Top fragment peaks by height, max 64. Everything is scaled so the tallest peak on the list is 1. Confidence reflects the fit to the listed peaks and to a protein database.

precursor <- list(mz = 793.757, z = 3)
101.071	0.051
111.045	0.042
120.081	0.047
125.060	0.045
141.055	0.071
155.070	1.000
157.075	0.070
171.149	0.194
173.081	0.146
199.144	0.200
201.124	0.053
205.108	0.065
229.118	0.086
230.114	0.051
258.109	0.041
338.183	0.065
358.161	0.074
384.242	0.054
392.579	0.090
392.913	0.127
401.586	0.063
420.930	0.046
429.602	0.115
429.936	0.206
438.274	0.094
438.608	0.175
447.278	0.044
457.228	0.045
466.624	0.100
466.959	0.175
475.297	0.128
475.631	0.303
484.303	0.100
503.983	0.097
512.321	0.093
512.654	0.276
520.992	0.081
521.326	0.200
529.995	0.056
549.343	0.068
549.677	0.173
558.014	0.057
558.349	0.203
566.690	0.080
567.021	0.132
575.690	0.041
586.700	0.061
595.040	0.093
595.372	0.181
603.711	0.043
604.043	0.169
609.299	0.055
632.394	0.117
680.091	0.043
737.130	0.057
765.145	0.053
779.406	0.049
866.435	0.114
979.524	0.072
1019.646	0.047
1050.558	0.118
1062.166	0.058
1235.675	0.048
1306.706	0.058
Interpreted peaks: y2 = 338.183, y5 = 609.299, y7 = 779.406, y8 = 866.435, y9 = 979.524, y10 = 1050.558, y11 = 1235.675, y12 = 1306.706, b2 = 199.144, a2 = 171.149, immonium F = 120.081
Rank 1: VVVEEVAEFAAK[Carbamidomethyl]ALSAVAAEYR (confidence 40%) or another sequence or form (confidence 60%)
Observed mass: 2378.249 Da

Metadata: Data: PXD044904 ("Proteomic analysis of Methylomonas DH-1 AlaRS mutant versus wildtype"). Sample species: Methylomonas sp. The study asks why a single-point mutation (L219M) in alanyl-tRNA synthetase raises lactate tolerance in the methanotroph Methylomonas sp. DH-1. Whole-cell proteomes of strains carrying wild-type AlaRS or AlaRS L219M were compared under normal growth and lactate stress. Cell lysate proteins (100 µg) in TEAB reduced with DTT, alkylated with IAA, trypsin-digested, desalted on Oasis HLB; nanoLC on PepMap C18 50 cm, 130 min gradient; Q Exactive Plus positive mode, data-dependent top 12. Sample conditions: strain: DH-1; material: cells; medium: nitrate mineral salts medium with 20% methane. The proteins were cleaved with trypsin. MS/MS on Q Exactive Plus, fragmentation by HCD.